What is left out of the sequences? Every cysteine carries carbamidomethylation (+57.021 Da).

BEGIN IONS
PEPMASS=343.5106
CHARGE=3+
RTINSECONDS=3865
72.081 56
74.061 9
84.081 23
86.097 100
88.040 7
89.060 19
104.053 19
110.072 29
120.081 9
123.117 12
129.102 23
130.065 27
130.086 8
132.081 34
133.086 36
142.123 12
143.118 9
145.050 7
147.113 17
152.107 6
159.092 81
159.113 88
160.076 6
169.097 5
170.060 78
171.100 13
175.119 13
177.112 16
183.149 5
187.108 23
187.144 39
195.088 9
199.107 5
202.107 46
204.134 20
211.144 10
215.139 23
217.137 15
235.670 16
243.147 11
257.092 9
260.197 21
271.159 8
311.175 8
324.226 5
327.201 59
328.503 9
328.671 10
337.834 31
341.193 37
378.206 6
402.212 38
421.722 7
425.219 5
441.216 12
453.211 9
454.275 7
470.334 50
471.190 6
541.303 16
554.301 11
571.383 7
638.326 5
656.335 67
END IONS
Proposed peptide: WSVDSIHGK (99%)
Mods: none; Theoretical neutral mass: 1027.5087 Da; Intensity explained: 43%; From protein: Beta-parvin (PARVB, Q9HBI1); Taxon: Homo sapiens; Neutral mass: 1027.510 Da
Peak assignments: [(72.081, "immonium V"), (74.061, "y1^2"), (84.081, "immonium K-NH3"), (86.097, "immonium L/I"), (88.040, "immonium D"), (110.072, "immonium H"), (129.102, "y1-H2O"), (130.086, "y1-NH3"), (147.113, "y1"), (159.092, "immonium W"), (171.100, "y3^2"), (187.108, "y2-NH3"), (204.134, "y2"), (271.159, "y5^2"), (328.671, "y6^2"), (337.834, "parent-NH3^3"), (341.193, "y3"), (378.206, "y7^2"), (421.722, "y8^2"), (453.211, "int DSIH"), (454.275, "y4"), (541.303, "y5"), (638.326, "y6-H2O"), (656.335, "y6")]

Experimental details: Sample species: Homo sapiens. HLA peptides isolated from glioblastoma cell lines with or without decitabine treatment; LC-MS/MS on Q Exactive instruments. Conditions of this sample: material: glioblastoma cell line cells. Acquired with HCD fragmentation.